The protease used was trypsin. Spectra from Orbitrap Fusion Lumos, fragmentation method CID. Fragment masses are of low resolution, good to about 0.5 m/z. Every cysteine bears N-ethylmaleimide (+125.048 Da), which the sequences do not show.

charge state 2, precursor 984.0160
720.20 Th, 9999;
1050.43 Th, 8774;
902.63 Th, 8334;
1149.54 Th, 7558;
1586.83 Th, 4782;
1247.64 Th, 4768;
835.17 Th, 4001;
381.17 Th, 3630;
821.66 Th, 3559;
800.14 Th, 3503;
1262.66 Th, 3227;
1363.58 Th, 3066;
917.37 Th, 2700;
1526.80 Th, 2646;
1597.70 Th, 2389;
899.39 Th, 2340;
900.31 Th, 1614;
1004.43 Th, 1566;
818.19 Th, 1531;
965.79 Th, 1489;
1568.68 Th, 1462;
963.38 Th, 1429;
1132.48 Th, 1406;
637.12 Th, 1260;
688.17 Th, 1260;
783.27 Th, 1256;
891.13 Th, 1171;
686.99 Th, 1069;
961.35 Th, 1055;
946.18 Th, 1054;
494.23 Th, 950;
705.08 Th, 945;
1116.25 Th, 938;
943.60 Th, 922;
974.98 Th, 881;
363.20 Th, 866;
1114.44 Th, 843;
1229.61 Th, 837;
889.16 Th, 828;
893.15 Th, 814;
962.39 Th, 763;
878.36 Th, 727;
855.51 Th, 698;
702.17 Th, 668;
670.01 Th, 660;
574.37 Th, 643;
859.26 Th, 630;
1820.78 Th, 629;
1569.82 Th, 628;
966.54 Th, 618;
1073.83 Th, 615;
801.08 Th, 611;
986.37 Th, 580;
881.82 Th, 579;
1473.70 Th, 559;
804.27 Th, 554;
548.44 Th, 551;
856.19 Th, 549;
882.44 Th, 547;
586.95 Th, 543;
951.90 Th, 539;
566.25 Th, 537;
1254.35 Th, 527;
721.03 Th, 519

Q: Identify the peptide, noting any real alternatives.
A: NAAIAYTIVSQDPELPHK (0.99)

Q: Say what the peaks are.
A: 381.17 = y3; 494.23 = y4; 720.20 = y6; 835.17 = y7; 963.38 = y8; 1050.43 = y9; 1149.54 = y10; 1262.66 = y11; 1363.58 = y12; 1526.80 = y13; 1597.70 = y14; 705.08 = b7; 818.19 = b8; 917.37 = b9; 1004.43 = b10; 1132.48 = b11; 1247.64 = b12; 1473.70 = b14; 1586.83 = b15; 1820.78 = b17; 363.20 = y3-H2O; 702.17 = y6-H2O; 566.25 = y10-H2O(2+); 882.44 = y16-H2O(2+); 688.17 = b7-NH3; 899.39 = b9-H2O; 986.37 = b10-H2O; 1114.44 = b11-H2O; 1229.61 = b12-H2O; 1568.68 = b15-H2O; 974.98 = precursor-H2O(2+); 721.03 = y6+i; 900.31 = b9-H2O+i

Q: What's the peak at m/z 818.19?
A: At m/z 818.19: b8, corresponding to the first 8 residues (NAAIAYTI), charge 1+.

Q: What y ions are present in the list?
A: y3, y4, y6, y7, y8, y9, y10, y11, y12, y13 and y14.